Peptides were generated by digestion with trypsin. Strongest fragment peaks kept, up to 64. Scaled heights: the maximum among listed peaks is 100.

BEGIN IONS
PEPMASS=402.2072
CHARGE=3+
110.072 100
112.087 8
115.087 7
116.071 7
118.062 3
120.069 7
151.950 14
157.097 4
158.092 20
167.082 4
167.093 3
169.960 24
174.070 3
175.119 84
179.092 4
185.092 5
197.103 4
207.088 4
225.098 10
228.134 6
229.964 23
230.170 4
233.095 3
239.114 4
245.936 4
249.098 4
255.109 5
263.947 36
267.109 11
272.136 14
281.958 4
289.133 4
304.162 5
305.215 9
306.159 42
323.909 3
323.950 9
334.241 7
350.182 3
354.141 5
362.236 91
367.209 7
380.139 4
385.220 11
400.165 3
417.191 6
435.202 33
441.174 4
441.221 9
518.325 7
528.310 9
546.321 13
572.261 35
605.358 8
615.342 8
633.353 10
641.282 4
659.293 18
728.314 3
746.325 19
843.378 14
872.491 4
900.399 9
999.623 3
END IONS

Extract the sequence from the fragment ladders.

Precursor neutral mass is 1203.600 Da (m/z 402.2072, charge state 3+).

The y series is read from the C-terminus and starts from water plus a proton (19.018):
y1 175.119: +156.101 = R
y2 306.159: +131.040 = M
y3 435.202: +129.043 = E
y4 572.261: +137.059 = H
y5 659.293: +87.032 = S
y6 746.325: +87.032 = S
y7 843.378: +97.053 = P
Spacing between the final y ion and MH+: 361.23 = G with the terminal +304.21

b ions read from the N-terminal end; the starting point is a proton (1.007):
b1 362.236: +361.229 = G with the terminal +304.21
b3 546.321: +184.085 = tentatively P + S, order unknown
b4 633.353: +87.032 = S

The peptide that matches is [TMTpro]-GPSSHEMR, with a calculated mass of 1203.599 Da.

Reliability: 99%
Fragment ions: {"y1 +R": 175.119, "y2 +M": 306.159, "y3 +E": 435.202, "y4 +H": 572.261, "y5 +S": 659.293, "y6 +S": 746.325, "y7 +P": 843.378, "b1 +[TMTpro]-G": 362.236, "b3 +PS": 546.321, "b4 +S": 633.353, "y1-17": 158.092, "y2-17": 289.133, "y3-18": 417.191, "y5-18": 641.282, "y6-18": 728.314, "b3-18": 528.310, "b4-18": 615.342, "b6-18^2": 441.221, "a1": 334.241, "a3": 518.325, "a4": 605.358, "internal PS-28": 157.097, "internal PS-18": 167.082, "internal PS": 185.092, "internal SH-28": 197.103, "internal SH-18": 207.088, "internal SH": 225.098, "internal HE-28": 239.114, "internal HE-18": 249.098, "internal HE": 267.109, "internal SHE": 354.141, "internal SSHE": 441.174, "Imm-H": 110.072, "Imm-R-17": 112.087, "cleaved tag": 305.215}